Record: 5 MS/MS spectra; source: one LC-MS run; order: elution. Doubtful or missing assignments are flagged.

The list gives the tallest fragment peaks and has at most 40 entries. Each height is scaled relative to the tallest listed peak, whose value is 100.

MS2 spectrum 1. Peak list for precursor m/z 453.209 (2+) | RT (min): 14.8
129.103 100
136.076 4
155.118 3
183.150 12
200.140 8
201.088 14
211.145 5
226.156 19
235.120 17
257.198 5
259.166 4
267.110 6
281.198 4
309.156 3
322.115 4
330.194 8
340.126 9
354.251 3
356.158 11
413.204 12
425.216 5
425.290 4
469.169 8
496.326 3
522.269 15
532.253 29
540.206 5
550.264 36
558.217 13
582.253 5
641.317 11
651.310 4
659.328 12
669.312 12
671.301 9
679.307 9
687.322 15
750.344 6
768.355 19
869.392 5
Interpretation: HPISDHEA - 50%; else HPLSDHEA - 50%
Identified fragments, taking the likeliest candidate: {"PI-CO internal": 183.15, "y2-H2O": 201.09, "PI internal": 211.15, "b2": 235.12, "HE internal": 267.11, "SDH-H2O internal": 322.12, "b3-H2O": 330.19, "SDH internal": 340.13, "y3": 356.16, "PISD internal": 413.20, "SDHE internal": 469.17, "a5": 522.27, "b5-H2O": 532.25, "y5-H2O": 540.21, "b5": 550.26, "y5": 558.22, "a6": 659.33, "b6-H2O": 669.31, "y6": 671.30, "PISDHE internal": 679.31, "b6": 687.32, "y7-H2O": 750.34, "y7": 768.36}

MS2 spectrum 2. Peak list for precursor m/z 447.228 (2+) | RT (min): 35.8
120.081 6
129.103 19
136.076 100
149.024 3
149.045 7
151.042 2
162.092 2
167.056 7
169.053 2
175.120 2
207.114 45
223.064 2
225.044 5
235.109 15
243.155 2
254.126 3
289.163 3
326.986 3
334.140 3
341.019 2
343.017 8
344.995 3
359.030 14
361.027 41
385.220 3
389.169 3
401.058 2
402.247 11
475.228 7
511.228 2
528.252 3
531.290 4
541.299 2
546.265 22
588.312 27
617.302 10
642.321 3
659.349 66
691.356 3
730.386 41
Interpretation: YAAGENRL - 98%
Formula: C38H60N12O13
Bond coverage: 5 of 7
Identified fragments: {"imm. Y": 136.08, "a2": 207.11, "b2": 235.11, "y3-NH3": 385.22, "y3": 402.25, "y4": 531.29, "y5": 588.31, "y6-NH3": 642.32, "y6": 659.35, "y7": 730.39}

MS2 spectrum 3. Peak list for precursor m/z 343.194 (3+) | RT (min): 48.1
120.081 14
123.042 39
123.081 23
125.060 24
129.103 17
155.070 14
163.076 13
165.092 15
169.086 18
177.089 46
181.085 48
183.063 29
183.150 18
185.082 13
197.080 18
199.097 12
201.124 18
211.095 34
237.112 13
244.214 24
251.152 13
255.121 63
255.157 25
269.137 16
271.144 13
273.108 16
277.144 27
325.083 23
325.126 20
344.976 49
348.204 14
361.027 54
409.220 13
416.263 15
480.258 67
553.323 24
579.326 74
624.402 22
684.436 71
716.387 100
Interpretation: TPLHVAARY - 99%
Formula: C47H74N14O12
Bond coverage: 4 of 8
Identified fragments: {"PLH internal": 348.20, "y3": 409.22, "y4": 480.26, "y5": 579.33, "y6": 716.39}

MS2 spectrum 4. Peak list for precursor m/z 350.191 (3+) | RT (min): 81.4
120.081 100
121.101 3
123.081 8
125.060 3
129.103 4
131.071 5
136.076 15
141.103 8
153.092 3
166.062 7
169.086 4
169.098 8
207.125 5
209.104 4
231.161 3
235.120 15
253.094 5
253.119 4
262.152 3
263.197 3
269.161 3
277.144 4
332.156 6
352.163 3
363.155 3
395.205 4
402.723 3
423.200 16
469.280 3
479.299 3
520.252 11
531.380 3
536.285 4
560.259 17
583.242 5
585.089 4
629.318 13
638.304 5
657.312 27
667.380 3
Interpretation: FPHAVDHIL - 90%
Formula: C50H73N13O12
Bond coverage: 2 of 8
Identified fragments: {"imm. F": 120.08, "VDH internal": 352.16, "y7^2": 402.72, "HAVD internal": 423.20, "PHAVD internal": 520.25, "PHAVDH internal": 657.31, "y6": 667.38}

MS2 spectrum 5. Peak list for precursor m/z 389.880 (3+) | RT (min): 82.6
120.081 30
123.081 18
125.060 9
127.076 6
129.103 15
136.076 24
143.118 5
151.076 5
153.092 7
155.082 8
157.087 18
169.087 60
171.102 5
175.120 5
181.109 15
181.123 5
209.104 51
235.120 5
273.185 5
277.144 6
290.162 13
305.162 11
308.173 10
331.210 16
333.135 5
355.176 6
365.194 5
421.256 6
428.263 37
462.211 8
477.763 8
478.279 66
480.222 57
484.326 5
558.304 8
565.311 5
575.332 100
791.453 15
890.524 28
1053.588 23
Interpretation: HAVGDIPGVRF - 99%
Formula: C53H82N16O14
Bond coverage: 7 of 10
Identified fragments: {"imm. F": 120.08, "PG internal": 155.08, "a2": 181.11, "b2": 209.10, "b3-H2O": 290.16, "y2-NH3": 305.16, "b3": 308.17, "b4": 365.19, "y3": 421.26, "b5-H2O": 462.21, "y4": 478.28, "b5": 480.22, "y5-NH3": 558.30, "y5": 575.33}

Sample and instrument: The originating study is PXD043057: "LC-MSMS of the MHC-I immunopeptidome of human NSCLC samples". Sample origin: Homo sapiens. Sample details: material: lung tumor tissue; clinical group: non-small cell lung carcinoma; extract: MHC class I immunoprecipitation (W6/32), eluted peptides. Digestion protocol: none (no protease). The instrument in this experiment was orbitrap.